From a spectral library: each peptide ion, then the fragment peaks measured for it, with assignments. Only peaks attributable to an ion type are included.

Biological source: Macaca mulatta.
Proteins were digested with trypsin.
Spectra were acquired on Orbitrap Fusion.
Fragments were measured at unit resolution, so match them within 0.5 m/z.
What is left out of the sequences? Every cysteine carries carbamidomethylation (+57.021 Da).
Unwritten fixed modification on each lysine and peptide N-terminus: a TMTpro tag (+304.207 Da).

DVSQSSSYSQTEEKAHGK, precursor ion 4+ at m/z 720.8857
323.20	11	y3++
420.22	6	b1+
508.38	33	y2+
509.41	14	y2+ M+1
606.36	5	b3+
645.40	25	y3+
646.33	11	y3+ M+1
703.91	10	y7++
734.44	9	b4+
754.49	18	y8++
791.84	39	b16+++
809.59	100	y9-H2O++
821.56	10	b5+
862.00	14	y10++
908.57	20	b6+
977.52	13	b7-H2O+
995.56	7	b7+
1119.04	17	b15++
Probability correct: 0.99

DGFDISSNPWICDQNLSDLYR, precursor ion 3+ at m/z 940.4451
338.18	13	y2+
451.34	16	y3+
566.29	25	y4+
653.38	61	y5+
698.85	12	y11++
712.48	22	b10++
739.39	16	b4+
766.48	31	y6+
768.86	38	b11++
831.58	11	y13-H2O++
840.43	63	y13++
848.86	11	b12++
852.42	27	b5+
880.47	18	y7+
897.66	18	y14++ or b13-H2O++
921.54	26	b6-H2O+
1008.52	12	y8+
1084.10	48	b16++
1118.57	11	b17-H2O++
1127.64	14	b17++
1140.65	100	b8+
1141.66	34	b8+ M+1
1232.76	12	b19-H2O++
1241.63	21	b19++
1283.58	64	y10+
1284.67	34	y10+ M+1
1323.17	74	b20++
1396.80	18	y11+
1397.64	15	y11+ M+1
1536.76	23	b11+
1537.83	13	b11+ M+1
Probability correct: 0.99

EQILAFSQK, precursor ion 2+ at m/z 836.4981
434.28	30	b1+
451.35	37	y1+
562.37	55	b2+
579.47	19	y2+
647.44	21	a3+
666.43	87	y3+
667.46	11	y3+ M+1
675.45	84	b3+
676.37	12	b3+ M+1
788.54	100	b4+
789.56	17	b4+ M+1
813.61	92	y4+
814.64	14	y4+ M+1
827.55	28	precursor-H2O++
859.59	88	b5+
860.50	15	b5+ M+1
884.57	85	y5+
997.65	79	y6+
998.50	16	y6+ M+1
1006.68	72	b6+
1007.61	13	b6+ M+1
1093.68	24	b7+
1110.76	27	y7+
1203.73	23	b8-H2O+
1221.76	32	b8+
1238.81	47	y8+
1239.87	16	y8+ M+1
Probability correct: 0.99

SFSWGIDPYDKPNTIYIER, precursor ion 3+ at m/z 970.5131
580.28	3	y4+
626.37	4	b3+
719.43	47	y9++
776.93	2	y10++
812.52	4	b4+
869.49	3	b5+
907.03	100	y12++
953.06	9	b11++
982.60	3	b6+
1005.58	10	y8+
1006.61	5	y8+ M+1
1097.62	99	b7+
1098.63	49	b7+ M+1
1368.38	4	b18++
1437.86	4	y9+
1438.84	2	y9+ M+1
1472.78	19	b10+
1473.83	15	b10+ M+1
1813.16	5	y12+
1814.05	5	y12+ M+1
Probability correct: 0.99

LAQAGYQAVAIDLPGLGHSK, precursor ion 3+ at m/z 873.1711
451.44	13	y1+
500.33	36	y7++
538.36	24	y2+
539.38	10	y2+ M+1
554.34	82	b8++
556.89	35	y8++
603.89	39	b9++
617.47	11	b3+
639.38	35	b10++
675.44	15	y3+
688.49	11	b4+
695.96	9	b11++
732.45	41	y4+
733.44	17	y4+ M+1
745.47	28	b5+
902.65	11	y6+
908.63	11	b6+
999.65	100	y7+
1000.59	64	y7+ M+1
1036.61	10	b7+
1107.65	13	b8+
1112.72	11	y8+
1206.78	15	b9+
1207.78	15	b9+ M+1
1227.86	16	y9+
1228.76	15	y9+ M+1
1277.72	9	b10+
1505.96	25	b12+
1506.95	26	b12+ M+1
1618.95	20	b13+
1619.87	18	b13+ M+1
Probability correct: 0.99